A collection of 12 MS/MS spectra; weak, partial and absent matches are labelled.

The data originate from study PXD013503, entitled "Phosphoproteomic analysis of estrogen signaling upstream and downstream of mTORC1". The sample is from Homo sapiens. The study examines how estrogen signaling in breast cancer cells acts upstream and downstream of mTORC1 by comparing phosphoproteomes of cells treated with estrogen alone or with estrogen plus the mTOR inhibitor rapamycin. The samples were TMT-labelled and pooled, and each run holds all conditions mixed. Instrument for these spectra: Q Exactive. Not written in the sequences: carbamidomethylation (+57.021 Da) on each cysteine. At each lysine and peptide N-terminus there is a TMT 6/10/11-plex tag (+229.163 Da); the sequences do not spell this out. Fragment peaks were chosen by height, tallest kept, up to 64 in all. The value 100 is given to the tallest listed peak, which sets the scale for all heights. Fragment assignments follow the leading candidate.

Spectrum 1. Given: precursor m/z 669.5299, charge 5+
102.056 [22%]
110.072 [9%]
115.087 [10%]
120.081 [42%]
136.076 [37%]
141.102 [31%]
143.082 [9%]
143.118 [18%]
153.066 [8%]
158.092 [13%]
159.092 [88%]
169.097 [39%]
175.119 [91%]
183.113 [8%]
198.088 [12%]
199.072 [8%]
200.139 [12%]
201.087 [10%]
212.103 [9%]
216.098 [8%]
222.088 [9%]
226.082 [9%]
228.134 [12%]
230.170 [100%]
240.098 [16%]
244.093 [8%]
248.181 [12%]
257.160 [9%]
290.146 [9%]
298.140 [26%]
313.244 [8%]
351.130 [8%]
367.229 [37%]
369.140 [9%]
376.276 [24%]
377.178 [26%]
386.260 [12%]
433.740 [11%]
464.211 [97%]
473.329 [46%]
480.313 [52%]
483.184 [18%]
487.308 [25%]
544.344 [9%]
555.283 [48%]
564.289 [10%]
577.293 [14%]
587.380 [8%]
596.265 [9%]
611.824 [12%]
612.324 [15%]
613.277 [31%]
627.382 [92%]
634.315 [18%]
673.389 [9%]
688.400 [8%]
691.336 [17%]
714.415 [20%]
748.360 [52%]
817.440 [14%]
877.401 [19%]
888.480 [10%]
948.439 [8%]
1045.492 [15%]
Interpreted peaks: none made
Candidate peptides: not identified

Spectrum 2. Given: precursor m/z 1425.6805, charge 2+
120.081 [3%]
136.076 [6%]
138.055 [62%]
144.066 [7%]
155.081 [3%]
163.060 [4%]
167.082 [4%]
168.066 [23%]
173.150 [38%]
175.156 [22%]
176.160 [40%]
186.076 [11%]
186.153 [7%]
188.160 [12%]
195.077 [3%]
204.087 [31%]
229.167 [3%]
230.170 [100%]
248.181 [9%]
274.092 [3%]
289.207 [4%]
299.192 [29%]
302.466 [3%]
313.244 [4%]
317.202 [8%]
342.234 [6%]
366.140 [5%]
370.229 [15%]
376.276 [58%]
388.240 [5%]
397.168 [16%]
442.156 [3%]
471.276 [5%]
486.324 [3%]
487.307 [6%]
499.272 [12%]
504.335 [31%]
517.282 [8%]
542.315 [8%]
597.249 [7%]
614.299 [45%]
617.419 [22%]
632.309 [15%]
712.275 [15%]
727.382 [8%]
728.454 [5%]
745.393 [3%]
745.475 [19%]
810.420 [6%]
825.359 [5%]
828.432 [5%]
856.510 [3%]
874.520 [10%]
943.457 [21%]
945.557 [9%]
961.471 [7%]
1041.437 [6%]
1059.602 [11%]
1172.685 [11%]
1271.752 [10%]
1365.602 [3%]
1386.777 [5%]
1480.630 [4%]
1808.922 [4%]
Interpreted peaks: none made
Candidate peptides: no peptide assigned

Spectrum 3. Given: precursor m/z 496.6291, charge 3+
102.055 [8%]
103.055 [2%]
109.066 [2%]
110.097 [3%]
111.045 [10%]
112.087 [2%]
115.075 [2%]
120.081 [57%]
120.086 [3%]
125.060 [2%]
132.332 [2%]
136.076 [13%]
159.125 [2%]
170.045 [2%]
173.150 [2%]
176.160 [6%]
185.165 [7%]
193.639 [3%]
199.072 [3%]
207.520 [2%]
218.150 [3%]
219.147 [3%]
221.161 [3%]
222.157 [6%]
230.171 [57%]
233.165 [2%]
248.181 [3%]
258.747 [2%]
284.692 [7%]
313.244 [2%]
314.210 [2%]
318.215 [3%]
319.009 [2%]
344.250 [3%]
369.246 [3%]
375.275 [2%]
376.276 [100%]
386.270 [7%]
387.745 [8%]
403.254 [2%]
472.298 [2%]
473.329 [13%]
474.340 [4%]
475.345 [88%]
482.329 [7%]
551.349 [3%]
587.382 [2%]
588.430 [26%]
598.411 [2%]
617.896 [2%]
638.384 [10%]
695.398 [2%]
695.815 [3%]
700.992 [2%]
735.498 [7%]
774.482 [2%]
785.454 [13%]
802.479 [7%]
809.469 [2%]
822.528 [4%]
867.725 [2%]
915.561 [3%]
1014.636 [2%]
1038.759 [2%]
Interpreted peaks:
| m/z | ion |
|---|---|
| 376.276 | y1 |
| 475.345 | y2 |
| 588.430 | y3 |
| 735.498 | y4 |
| 822.528 | y5 |
| 386.270 | b1 |
| 193.639 | b1++ |
| 403.254 | y5-NH3++ |
| 482.329 | b2-NH3 |
| 284.692 | b3-H3PO4++ |
| 802.479 | b5-H3PO4 |
| 915.561 | b6-H3PO4 |
| 1014.636 | b7-H3PO4 |
| 112.087 | imm. R-NH3 |
| 120.081 | imm. F |
| 230.171 | intact tag |
Candidate peptides:
#1 RLS(+79.97)SFIVK, probability 98%
Formula: C60[13C]8H117N14[15N]2O18P
Theoretical neutral mass: 1486.8678 Da
Precursor mass error: -1.6 ppm
Protein's organism: Homo sapiens
Order not fixed by the main ion series: L2-S3

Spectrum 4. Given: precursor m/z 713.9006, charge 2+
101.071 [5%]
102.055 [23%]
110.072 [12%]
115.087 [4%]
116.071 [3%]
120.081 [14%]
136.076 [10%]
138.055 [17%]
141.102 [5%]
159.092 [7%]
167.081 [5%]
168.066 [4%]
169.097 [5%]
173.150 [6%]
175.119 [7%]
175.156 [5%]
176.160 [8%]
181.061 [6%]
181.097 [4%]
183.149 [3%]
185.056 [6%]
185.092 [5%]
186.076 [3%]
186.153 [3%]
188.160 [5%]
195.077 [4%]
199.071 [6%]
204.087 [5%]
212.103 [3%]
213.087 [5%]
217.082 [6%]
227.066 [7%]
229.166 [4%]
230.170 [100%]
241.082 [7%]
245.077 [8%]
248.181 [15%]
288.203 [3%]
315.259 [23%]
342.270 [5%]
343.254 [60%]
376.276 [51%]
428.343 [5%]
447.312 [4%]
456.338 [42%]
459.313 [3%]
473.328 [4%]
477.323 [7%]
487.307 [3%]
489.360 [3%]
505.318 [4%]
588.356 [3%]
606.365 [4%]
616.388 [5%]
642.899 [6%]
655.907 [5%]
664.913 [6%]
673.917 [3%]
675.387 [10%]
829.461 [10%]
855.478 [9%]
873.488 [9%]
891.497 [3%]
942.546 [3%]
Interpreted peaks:
| m/z | ion |
|---|---|
| 376.276 | y1 |
| 477.323 | y2 |
| 606.365 | y3 |
| 343.254 | b1 |
| 456.338 | b2 |
| 459.313 | y2-H2O |
| 588.356 | y3-H2O |
| 675.387 | y4-H3PO4 |
| 873.488 | y6-H3PO4 |
| 315.259 | a1 |
| 428.343 | a2 |
| 664.913 | precursor-H3PO4++ |
| 102.055 | imm. E |
| 230.170 | intact tag |
Candidate peptides:
#1 ILPTS(+79.97)ETK, probability 90%
#2 ILPT(+79.97)SETK, probability 10%
Localization is not certain.
Formula: C55[13C]8H110N11[15N]2O21P
Theoretical neutral mass: 1425.7886 Da
Precursor mass error: -1.4 ppm
Protein's organism: Homo sapiens
Order not fixed by the main ion series: P3-S5

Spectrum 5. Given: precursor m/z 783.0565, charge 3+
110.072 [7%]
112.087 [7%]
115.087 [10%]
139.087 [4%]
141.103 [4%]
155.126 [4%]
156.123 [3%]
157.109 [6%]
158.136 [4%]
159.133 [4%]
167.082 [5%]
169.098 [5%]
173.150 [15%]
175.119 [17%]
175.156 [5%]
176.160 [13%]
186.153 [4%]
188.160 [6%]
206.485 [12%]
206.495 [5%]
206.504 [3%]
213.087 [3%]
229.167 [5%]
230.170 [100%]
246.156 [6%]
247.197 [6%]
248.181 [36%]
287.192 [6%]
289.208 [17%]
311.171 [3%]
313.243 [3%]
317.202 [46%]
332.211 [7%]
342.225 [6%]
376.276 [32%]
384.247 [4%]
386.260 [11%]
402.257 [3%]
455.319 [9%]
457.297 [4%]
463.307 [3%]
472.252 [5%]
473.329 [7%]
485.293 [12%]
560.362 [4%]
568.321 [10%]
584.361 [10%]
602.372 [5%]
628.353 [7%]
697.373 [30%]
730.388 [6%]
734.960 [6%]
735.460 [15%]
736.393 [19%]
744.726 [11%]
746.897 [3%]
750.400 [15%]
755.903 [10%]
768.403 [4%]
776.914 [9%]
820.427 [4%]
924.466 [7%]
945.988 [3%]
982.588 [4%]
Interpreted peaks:
| m/z | ion |
|---|---|
| 175.119 | y1 |
| 246.156 | y2 |
| 402.257 | y3 |
| 628.353 | y5 |
| 317.202 | b1 |
| 485.293 | b3 |
| 697.373 | b5 |
| 157.109 | y1-H2O |
| 384.247 | y3-H2O |
| 776.914 | y14-H3PO4++ |
| 924.466 | b8-H3PO4 |
| 746.897 | b13-H3PO4++ |
| 289.208 | a1 |
| 386.260 | a2 |
| 457.297 | a3 |
| 750.400 | precursor-H3PO4+++ |
| 112.087 | imm. R-NH3 |
| 230.170 | intact tag |
Candidate peptides:
#1 SPAPDS(+79.97)ASPTRLTEPERAR, probability 50%
#2 SPAPDSAS(+79.97)PTRLTEPERAR, probability 45%
Localization is not certain.
Protein's organism: Homo sapiens

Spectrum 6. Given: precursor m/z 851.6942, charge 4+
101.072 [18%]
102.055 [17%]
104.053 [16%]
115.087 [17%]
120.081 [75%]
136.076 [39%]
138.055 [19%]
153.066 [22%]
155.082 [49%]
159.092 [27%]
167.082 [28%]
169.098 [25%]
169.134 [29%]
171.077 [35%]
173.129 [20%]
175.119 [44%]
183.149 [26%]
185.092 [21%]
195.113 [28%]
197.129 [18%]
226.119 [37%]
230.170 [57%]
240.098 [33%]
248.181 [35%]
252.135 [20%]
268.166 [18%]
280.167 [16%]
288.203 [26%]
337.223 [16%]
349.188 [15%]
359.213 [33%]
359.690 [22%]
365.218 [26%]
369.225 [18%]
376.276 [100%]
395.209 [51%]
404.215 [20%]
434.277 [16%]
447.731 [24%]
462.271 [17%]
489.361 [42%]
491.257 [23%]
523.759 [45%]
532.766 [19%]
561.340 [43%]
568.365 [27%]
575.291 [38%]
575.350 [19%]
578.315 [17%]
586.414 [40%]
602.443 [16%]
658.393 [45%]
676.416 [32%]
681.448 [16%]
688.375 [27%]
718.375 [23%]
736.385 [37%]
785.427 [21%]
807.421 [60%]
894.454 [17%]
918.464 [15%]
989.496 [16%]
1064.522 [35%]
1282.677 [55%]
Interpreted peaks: none made
Candidate peptides: unidentified

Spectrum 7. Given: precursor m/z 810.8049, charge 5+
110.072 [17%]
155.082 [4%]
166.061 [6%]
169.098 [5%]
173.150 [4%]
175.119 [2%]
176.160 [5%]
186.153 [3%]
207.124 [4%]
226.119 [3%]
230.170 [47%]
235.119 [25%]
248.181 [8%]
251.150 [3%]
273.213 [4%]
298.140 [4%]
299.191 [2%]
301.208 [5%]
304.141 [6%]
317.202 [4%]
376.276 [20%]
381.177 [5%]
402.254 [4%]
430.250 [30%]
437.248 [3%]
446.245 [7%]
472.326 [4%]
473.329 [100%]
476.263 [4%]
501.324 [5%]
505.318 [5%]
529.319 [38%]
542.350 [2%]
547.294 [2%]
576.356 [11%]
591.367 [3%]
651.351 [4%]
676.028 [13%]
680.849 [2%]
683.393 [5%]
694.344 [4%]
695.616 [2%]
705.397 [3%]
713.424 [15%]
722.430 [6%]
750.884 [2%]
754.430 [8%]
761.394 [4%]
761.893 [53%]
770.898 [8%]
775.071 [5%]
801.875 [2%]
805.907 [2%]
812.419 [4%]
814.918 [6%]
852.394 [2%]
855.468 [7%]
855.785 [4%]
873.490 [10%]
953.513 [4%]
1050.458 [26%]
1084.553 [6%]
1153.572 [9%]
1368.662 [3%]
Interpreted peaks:
| m/z | ion |
|---|---|
| 376.276 | y1 |
| 505.318 | y2 |
| 576.356 | y3 |
| 705.397 | y4 |
| 873.490 | y6 |
| 437.248 | y6++ |
| 676.028 | y16+++ |
| 775.071 | y19+++ |
| 301.208 | b1 |
| 430.250 | b2 |
| 529.319 | b3 |
| 683.393 | b5 |
| 754.430 | b6 |
| 1084.553 | b10 |
| 1153.572 | b11-H3PO4 |
| 694.344 | b13-H3PO4++ |
| 750.884 | b14-H3PO4++ |
| 814.918 | b15-H3PO4++ |
| 273.213 | a1 |
| 402.254 | a2 |
| 501.324 | a3 |
| 226.119 | int. PGA |
| 298.140 | int. PAE |
| 381.177 | int. EPPG |
| 476.263 | int. PHLQ |
| 110.072 | imm. H |
| 230.170 | intact tag |
Candidate peptides:
#1 AEVPGATGGDS(+79.97)PHLQPAEPPGEPRREPHPAEAEK selected as M+1, probability 98%
Formula: C166[13C]8H273N48[15N]2O59P
Theoretical neutral mass: 4047.9846 Da
Protein's organism: Homo sapiens
Order not fixed by the main ion series: P4-G5, T7-D10, S11-Q15, P16-E18, P19-H28, P29-A30

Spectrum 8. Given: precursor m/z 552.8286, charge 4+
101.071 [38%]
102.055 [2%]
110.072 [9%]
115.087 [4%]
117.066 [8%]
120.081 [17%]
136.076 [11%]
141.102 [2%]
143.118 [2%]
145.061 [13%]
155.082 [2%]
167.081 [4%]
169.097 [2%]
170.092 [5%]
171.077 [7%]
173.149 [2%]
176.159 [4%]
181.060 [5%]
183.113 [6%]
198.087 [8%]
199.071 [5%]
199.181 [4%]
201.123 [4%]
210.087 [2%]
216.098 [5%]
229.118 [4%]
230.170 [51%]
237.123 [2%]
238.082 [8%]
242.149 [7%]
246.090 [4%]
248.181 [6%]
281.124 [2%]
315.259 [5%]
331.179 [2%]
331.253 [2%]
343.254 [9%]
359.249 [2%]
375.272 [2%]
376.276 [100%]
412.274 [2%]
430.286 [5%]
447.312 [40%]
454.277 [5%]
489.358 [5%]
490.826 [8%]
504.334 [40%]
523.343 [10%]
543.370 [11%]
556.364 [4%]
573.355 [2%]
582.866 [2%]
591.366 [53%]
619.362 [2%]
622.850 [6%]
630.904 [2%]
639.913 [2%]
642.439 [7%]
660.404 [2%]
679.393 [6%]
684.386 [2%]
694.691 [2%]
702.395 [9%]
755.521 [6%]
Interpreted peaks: none made
Candidate peptides: no reliable match

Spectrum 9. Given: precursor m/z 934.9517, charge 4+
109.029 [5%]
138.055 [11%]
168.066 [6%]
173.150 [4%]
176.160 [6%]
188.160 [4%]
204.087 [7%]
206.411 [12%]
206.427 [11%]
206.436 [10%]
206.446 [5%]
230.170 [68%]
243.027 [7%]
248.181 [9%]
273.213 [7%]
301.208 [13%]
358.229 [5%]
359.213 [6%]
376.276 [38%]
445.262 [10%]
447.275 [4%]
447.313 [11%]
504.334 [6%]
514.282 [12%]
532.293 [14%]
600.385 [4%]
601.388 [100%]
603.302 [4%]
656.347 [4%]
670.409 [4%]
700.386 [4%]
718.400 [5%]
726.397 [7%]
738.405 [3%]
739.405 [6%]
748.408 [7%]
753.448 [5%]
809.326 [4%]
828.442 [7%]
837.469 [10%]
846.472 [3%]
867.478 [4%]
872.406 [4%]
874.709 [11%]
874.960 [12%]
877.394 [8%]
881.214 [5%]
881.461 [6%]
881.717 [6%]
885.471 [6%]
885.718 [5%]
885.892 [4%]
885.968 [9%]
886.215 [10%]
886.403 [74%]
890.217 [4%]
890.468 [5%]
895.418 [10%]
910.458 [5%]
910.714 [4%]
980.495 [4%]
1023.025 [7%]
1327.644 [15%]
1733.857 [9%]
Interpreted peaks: none made
Candidate peptides: no confident match

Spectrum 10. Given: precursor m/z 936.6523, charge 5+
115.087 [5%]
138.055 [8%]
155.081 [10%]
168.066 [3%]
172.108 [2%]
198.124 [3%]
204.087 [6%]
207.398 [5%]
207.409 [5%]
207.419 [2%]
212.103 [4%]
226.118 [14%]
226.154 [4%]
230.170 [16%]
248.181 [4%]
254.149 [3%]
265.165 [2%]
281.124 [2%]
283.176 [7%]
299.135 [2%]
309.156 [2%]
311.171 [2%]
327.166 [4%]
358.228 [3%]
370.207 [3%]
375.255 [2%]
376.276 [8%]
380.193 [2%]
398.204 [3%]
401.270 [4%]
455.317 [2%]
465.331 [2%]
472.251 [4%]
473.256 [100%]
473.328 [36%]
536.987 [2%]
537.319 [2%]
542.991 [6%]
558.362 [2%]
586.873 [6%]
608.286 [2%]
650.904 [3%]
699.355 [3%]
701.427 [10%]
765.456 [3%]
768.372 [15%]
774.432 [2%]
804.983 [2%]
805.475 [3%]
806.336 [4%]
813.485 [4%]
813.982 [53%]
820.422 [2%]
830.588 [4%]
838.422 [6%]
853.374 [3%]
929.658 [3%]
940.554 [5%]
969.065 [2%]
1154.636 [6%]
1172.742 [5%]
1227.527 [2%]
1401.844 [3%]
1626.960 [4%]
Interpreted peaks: none made
Candidate peptides: no confident match

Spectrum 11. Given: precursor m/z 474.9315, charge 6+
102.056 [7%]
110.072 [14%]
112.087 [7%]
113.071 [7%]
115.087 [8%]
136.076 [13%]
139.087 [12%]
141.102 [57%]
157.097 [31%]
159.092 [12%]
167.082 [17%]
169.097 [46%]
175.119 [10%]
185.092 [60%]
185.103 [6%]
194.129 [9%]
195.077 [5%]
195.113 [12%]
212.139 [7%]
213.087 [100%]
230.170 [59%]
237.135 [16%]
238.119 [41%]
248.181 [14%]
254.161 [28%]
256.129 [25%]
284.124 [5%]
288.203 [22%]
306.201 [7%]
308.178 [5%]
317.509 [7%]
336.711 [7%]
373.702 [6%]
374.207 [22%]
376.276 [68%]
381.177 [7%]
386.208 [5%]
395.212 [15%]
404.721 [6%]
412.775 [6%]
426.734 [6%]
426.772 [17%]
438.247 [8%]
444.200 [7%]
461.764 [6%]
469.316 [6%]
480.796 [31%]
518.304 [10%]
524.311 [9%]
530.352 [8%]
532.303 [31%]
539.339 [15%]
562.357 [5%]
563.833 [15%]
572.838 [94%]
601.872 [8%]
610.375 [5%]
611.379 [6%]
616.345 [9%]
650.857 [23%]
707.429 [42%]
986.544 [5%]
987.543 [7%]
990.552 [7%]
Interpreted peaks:
| m/z | ion |
|---|---|
| 376.276 | y1 |
| 539.339 | y2 |
| 610.375 | y3 |
| 707.429 | y4 |
| 480.796 | y6++ |
| 524.311 | y7++ |
| 572.838 | y8++ |
| 317.509 | b5+++ |
| 532.303 | b6++ |
| 616.345 | b8++ |
| 563.833 | y8-H2O++ |
| 306.201 | b3-H3PO4++ |
| 426.772 | b5-H3PO4++ |
| 650.857 | b9-H2O++ |
| 238.119 | int. PAS-H2O |
| 256.129 | int. PAS |
| 284.124 | int. APD |
| 381.177 | int. PAPD |
| 438.247 | int. PSPR |
| 112.087 | imm. R-NH3 |
| 136.076 | imm. Y |
| 230.170 | intact tag |
| 611.379 | y3 isotope |
Candidate peptides:
#1 RRS(+79.97)LQLPASPAPDPSPRPAYK selected as M+2, probability 98%
Formula: C118[13C]8H207N34[15N]2O36P
Theoretical neutral mass: 2841.5420 Da
Protein's organism: Homo sapiens
Order not fixed by the main ion series: R1-Q5, P7-A8, S9-D13, P16-R17

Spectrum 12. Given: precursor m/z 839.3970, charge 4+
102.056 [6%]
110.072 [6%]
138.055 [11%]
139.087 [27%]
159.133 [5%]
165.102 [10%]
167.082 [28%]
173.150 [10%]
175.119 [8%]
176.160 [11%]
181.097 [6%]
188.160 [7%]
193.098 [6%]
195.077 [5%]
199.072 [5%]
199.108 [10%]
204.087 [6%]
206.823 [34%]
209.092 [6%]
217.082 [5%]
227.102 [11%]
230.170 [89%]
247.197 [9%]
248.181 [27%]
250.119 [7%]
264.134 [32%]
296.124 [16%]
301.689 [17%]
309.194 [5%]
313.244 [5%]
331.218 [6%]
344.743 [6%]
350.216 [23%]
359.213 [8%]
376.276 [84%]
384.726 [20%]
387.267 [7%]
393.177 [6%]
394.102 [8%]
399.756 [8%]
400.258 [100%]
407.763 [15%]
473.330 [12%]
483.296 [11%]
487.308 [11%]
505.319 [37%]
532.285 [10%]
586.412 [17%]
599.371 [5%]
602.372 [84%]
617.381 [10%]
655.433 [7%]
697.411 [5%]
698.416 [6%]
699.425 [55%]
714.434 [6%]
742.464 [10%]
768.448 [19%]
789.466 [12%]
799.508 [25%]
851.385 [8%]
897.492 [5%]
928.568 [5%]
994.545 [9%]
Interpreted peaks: none made
Candidate peptides: unknown